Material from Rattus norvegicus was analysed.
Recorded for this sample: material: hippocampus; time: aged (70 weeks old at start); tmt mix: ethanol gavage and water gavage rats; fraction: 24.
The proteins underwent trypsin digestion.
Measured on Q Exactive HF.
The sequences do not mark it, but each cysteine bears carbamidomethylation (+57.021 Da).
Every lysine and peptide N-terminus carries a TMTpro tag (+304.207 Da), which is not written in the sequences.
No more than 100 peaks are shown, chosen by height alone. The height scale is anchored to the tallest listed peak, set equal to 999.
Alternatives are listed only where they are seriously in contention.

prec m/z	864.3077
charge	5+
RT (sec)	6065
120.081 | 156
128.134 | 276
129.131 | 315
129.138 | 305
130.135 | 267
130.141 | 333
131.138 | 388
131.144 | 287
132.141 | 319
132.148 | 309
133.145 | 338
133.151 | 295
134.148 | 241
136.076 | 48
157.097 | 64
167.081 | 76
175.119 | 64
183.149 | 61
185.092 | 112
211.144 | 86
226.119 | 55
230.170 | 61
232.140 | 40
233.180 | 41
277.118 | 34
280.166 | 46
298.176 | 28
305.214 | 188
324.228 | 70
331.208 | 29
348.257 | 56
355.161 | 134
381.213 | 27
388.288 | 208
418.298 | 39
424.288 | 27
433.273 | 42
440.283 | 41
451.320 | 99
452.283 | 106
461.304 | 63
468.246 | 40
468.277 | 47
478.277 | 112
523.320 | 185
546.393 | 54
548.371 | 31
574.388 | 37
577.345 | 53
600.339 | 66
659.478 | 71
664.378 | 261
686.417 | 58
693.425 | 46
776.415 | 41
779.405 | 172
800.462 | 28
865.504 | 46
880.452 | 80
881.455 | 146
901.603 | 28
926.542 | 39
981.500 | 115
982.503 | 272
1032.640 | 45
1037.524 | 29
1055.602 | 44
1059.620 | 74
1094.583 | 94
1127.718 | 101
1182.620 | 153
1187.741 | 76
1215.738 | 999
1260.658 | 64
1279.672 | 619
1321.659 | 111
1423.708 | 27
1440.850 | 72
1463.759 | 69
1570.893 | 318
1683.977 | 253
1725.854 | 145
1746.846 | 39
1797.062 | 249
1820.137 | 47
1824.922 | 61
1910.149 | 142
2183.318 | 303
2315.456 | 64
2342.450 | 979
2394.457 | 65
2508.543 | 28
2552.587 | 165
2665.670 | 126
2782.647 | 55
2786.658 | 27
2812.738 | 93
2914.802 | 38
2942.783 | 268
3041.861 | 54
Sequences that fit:
  FAPYKPQEILLKPLLFEVPSITTDSVFVGR (prob. 90%)
Mods: only the fixed ones; Elemental formula: C187[13C]21H329N39[15N]6O52; Share of listed intensity explained: 51%; Bond coverage: 14 of 29; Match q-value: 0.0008; Source protein: Protein TANC1 (Tanc1, Q6F6B3); Residues: 349-378
Peak labels:
ion	m/z
immonium F	120.081
reporter ion	128.134
reporter ion	129.131
reporter ion	129.138
reporter ion	130.135
reporter ion	130.141
reporter ion	131.138
reporter ion	131.144
reporter ion	132.141
reporter ion	132.148
reporter ion	133.145
reporter ion	133.151
reporter ion	134.148
immonium Y	136.076
y1	175.119
y2	232.140
internal PSI-H2O	280.166
internal PSI	298.176
intact tag	305.214
internal PLL	324.228
y3	331.208
internal PQE	355.161
a1	424.288
b1	452.283
internal PQEI	468.246
y4	478.277
b2	523.320
y5	577.345
internal PLLFE	600.339
internal LLK	659.478
y6	664.378
internal PYK	693.425
y7	779.405
y8	880.452
y9	981.500
y10	1094.583
a5	1187.741
b5	1215.738
y12-H2O	1260.658
b7	1440.850